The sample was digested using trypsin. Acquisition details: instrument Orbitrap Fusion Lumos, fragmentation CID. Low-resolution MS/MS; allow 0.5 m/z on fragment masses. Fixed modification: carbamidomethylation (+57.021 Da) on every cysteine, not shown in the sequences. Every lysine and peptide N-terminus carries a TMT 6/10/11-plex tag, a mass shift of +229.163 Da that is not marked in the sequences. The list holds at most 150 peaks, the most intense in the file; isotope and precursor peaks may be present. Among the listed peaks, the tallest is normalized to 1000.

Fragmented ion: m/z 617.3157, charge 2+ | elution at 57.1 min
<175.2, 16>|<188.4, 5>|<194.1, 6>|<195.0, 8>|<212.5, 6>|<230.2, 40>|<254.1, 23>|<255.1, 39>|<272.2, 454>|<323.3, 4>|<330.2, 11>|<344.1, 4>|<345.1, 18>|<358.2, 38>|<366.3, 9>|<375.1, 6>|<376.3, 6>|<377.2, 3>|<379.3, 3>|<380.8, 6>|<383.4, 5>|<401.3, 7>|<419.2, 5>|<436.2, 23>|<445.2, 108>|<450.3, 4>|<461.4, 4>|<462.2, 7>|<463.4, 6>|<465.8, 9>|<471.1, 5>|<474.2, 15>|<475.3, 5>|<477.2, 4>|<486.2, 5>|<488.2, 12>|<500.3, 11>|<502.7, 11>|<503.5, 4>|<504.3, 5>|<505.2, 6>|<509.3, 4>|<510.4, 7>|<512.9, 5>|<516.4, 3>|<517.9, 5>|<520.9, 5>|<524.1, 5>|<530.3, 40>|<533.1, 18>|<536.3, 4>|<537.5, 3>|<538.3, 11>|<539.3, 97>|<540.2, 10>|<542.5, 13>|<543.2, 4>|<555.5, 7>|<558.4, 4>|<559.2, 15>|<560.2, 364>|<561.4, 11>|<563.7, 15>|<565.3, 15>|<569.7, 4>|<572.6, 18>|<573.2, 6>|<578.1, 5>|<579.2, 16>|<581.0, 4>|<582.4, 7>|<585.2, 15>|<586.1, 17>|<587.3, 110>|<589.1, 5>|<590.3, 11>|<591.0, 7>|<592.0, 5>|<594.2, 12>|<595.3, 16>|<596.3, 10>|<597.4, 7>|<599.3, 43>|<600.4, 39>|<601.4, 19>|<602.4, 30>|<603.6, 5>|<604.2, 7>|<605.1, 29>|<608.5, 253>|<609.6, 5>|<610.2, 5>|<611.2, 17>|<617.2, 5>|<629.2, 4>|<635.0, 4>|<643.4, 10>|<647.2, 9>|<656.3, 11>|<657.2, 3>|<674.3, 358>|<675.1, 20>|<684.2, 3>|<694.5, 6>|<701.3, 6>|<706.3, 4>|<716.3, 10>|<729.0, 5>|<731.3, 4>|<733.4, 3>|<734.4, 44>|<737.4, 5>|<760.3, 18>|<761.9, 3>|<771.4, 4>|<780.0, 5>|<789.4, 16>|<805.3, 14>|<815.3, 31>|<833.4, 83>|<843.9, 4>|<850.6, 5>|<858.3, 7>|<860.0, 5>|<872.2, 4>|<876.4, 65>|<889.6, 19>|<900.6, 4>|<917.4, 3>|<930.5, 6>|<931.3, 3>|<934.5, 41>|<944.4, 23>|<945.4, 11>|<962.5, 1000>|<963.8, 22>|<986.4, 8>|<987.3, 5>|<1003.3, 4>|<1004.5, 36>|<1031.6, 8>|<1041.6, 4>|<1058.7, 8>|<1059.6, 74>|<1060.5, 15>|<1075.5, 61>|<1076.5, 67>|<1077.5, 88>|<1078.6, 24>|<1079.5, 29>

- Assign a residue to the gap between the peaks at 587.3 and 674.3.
  Measured gap 87.0 versus residue mass 87.0: a match to serine (S).

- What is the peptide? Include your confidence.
  1. QSDSSVEPR: 99%

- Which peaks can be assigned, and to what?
  * 272.2 = y2
* 587.3 = y5
* 674.3 = y6
* 876.4 = y8
* 358.2 = b1
* 445.2 = b2
* 560.2 = b3
* 734.4 = b5
* 833.4 = b6
* 962.5 = b7
* 1059.6 = b8
* 254.1 = y2-H2O
* 255.1 = y2-NH3
* 815.3 = b6-H2O
* 944.4 = b7-H2O
* 934.5 = a7
* 608.5 = parent-H2O²⁺
* 561.4 = b3 isotope
* 675.1 = y6 isotope
* 1060.5 = b8 isotope

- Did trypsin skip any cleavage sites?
  Count: 0.